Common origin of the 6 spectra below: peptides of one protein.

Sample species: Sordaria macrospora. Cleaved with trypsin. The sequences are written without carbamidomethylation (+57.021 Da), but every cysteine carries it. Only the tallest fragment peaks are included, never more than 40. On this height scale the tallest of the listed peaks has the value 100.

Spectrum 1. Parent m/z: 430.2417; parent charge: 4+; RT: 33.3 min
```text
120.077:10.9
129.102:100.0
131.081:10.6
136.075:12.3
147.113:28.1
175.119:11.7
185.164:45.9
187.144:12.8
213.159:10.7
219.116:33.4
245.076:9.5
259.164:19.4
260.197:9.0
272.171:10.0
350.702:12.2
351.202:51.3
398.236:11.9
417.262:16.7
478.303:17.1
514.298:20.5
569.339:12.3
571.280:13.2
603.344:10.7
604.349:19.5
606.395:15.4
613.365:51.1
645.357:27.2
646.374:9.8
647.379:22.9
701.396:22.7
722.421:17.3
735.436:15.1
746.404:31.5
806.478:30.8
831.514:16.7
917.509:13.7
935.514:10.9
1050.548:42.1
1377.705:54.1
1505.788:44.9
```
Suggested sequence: VIKGGNVDEAEKAFLK - 99%
Assignments:
| m/z | ion |
|---|---|
| 129.102 | y1-H2O |
| 147.113 | y1 |
| 185.164 | a2 |
| 213.159 | b2 |
| 260.197 | y2 |
| 478.303 | y4 |
| 569.339 | b6 |
| 606.395 | y5 |
| 735.436 | y6 |
| 806.478 | y7 |
| 917.509 | y8-H2O |
| 935.514 | y8 |
| 1050.548 | y9 |
| 1377.705 | y13 |
| 1505.788 | y14 |

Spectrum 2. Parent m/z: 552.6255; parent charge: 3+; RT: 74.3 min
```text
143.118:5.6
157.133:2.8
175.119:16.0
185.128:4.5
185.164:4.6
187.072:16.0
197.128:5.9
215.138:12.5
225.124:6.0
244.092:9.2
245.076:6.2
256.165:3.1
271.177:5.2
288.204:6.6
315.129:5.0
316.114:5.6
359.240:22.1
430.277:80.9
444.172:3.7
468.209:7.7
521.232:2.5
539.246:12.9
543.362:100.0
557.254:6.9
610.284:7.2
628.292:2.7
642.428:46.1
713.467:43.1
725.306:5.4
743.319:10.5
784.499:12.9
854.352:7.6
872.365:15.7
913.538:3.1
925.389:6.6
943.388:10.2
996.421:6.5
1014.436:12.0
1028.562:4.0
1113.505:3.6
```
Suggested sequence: ELGEGAADEAAVLAALR - 99%
Assignments:
| m/z | ion |
|---|---|
| 157.133 | int. LA-CO |
| 175.119 | y1 |
| 185.128 | int. LA |
| 187.072 | int. GE |
| 215.138 | a2 |
| 225.124 | b2-H2O |
| 244.092 | int. GEG |
| 245.076 | int. DE |
| 256.165 | int. LAA |
| 271.177 | y2-NH3 |
| 288.204 | y2 |
| 315.129 | int. GEGA |
| 316.114 | int. ADE |
| 359.240 | y3 |
| 430.277 | y4 |
| 468.209 | b5-H2O |
| 539.246 | b6-H2O |
| 543.362 | y5 |
| 557.254 | b6 |
| 610.284 | b7-H2O |
| 628.292 | b7 |
| 642.428 | y6 |
| 713.467 | y7 |
| 725.306 | b8-H2O |
| 743.319 | b8 |
| 784.499 | y8 |
| 854.352 | b9-H2O |
| 872.365 | b9 |
| 913.538 | y9 |
| 925.389 | b10-H2O |
| 943.388 | b10 |
| 996.421 | b11-H2O |
| 1014.436 | b11 |
| 1028.562 | y10 |
| 1113.505 | b12 |

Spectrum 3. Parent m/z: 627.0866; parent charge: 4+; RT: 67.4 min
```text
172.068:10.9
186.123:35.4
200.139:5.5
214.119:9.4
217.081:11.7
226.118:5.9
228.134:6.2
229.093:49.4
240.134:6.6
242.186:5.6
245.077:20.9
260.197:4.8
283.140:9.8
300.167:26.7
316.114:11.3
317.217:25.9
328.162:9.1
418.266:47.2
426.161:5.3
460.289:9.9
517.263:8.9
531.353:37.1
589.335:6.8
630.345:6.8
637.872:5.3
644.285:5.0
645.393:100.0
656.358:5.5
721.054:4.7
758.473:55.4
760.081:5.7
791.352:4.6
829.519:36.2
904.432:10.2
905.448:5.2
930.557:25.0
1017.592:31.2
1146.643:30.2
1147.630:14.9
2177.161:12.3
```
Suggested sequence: GGNVDEAEKAFLKESTALNLTGLK - 99%
Assignments:
| m/z | ion |
|---|---|
| 186.123 | int. NV-CO |
| 200.139 | int. KA |
| 214.119 | int. NV |
| 217.081 | int. ES |
| 228.134 | int. LN |
| 229.093 | b3 |
| 242.186 | y2-H2O |
| 245.077 | int. DE |
| 260.197 | y2 |
| 300.167 | a4 |
| 316.114 | int. DEA |
| 317.217 | y3 |
| 328.162 | b4 |
| 418.266 | y4 |
| 426.161 | b5-NH3 |
| 460.289 | int. KAFL |
| 531.353 | y5 |
| 637.872 | y12++ |
| 645.393 | y6 |
| 758.473 | y7 |
| 829.519 | y8 |
| 930.557 | y9 |
| 1017.592 | y10 |
| 1146.643 | y11 |

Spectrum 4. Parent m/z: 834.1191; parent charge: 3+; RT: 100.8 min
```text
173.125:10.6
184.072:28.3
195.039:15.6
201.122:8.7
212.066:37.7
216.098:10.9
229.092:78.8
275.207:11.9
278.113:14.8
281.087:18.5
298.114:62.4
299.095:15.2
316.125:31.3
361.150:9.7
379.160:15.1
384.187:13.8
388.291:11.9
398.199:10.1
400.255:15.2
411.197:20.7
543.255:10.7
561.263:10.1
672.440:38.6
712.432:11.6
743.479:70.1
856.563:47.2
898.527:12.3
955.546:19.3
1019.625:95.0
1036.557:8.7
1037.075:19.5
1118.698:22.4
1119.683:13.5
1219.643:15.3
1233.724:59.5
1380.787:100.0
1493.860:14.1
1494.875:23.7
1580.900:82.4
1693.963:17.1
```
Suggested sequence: NNSLYNTLSIFDVYIAGQVLKK - 99%
Assignments:
| m/z | ion |
|---|---|
| 201.122 | int. SL |
| 212.066 | b2-NH3 |
| 216.098 | int. NT |
| 229.092 | b2 |
| 275.207 | y2 |
| 278.113 | int. YN |
| 298.114 | b3-H2O |
| 299.095 | b3-NH3 |
| 316.125 | b3 |
| 361.150 | int. YNT-H2O |
| 379.160 | int. YNT |
| 388.291 | y3 |
| 411.197 | b4-H2O |
| 672.440 | y6 |
| 743.479 | y7 |
| 856.563 | y8 |
| 1019.625 | y9 |
| 1118.698 | y10 |
| 1233.724 | y11 |
| 1380.787 | y12 |
| 1493.860 | y13 |
| 1494.875 | y13 iso1 |
| 1580.900 | y14 |
| 1693.963 | y15 |

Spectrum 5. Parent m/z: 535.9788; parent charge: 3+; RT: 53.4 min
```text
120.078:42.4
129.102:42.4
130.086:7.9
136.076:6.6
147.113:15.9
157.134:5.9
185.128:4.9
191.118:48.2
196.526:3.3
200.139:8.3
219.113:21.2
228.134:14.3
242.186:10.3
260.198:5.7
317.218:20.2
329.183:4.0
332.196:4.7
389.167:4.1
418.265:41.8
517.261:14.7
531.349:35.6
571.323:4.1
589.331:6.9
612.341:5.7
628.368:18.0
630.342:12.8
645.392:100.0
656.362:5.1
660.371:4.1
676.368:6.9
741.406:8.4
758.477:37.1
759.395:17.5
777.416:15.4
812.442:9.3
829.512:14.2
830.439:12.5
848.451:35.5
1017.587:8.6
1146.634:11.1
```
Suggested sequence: AFLKESTALNLTGLK - 99%
Assignments:
| m/z | ion |
|---|---|
| 129.102 | y1-H2O |
| 130.086 | y1-NH3 |
| 147.113 | y1 |
| 157.134 | int. AL-CO |
| 185.128 | int. AL |
| 191.118 | a2 |
| 200.139 | int. LN-CO |
| 219.113 | b2 |
| 228.134 | int. LN |
| 242.186 | y2-H2O |
| 260.198 | y2 |
| 317.218 | y3 |
| 329.183 | int. NLT |
| 332.196 | b3 |
| 389.167 | int. ESTA |
| 418.265 | y4 |
| 531.349 | y5 |
| 571.323 | b5-H2O |
| 589.331 | b5 |
| 628.368 | y6-NH3 |
| 645.392 | y6 |
| 676.368 | b6 |
| 758.477 | y7 |
| 759.395 | b7-H2O |
| 777.416 | b7 |
| 829.512 | y8 |
| 830.439 | b8-H2O |
| 848.451 | b8 |
| 1017.587 | y10 |
| 1146.634 | y11 |

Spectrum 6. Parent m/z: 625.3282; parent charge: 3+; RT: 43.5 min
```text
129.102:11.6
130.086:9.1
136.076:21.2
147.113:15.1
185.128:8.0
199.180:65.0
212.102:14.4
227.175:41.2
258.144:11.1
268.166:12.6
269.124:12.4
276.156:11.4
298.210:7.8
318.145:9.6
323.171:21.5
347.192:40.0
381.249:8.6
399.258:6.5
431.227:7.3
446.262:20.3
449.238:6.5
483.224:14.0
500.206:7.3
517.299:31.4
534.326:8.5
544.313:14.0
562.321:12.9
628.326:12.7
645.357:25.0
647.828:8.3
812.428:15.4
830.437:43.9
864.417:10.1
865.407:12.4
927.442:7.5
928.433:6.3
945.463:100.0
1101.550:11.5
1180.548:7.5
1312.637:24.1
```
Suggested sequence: LLATYPNGVDGQQAVAEK - 99%
Assignments:
| m/z | ion |
|---|---|
| 129.102 | y1-H2O |
| 130.086 | y1-NH3 |
| 136.076 | immonium Y |
| 147.113 | y1 |
| 185.128 | int. LA |
| 199.180 | a2 |
| 212.102 | int. PN |
| 227.175 | b2 |
| 258.144 | y2-H2O |
| 269.124 | int. PNG |
| 276.156 | y2 |
| 298.210 | b3 |
| 347.192 | y3 |
| 381.249 | b4-H2O |
| 399.258 | b4 |
| 446.262 | y4 |
| 449.238 | int. LATY |
| 517.299 | y5 |
| 534.326 | a5 |
| 544.313 | b5-H2O |
| 562.321 | b5 |
| 628.326 | y6-NH3 |
| 645.357 | y6 |
| 647.828 | y13-H2O++ |
| 812.428 | b8-H2O |
| 830.437 | b8 |
| 927.442 | y9-H2O |
| 928.433 | y9-NH3 |
| 945.463 | y9 |
| 1101.550 | b11 |
| 1312.637 | y13 |

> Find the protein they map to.
phosphoserine transaminase (SMACR_04494, A0A8S9A163).

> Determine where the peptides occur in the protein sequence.
ELGEGAADEAAVLAALR (106-122), NNSLYNTLSIFDVYIAGQVLKK (298-319), LLATYPNGVDGQQAVAEK (320-337), VIKGGNVDEAEKAFLK (371-386), GGNVDEAEKAFLKESTALNLTGLK (374-397), AFLKESTALNLTGLK (383-397).

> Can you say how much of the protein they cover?
19% coverage, from 84 of 431 residues.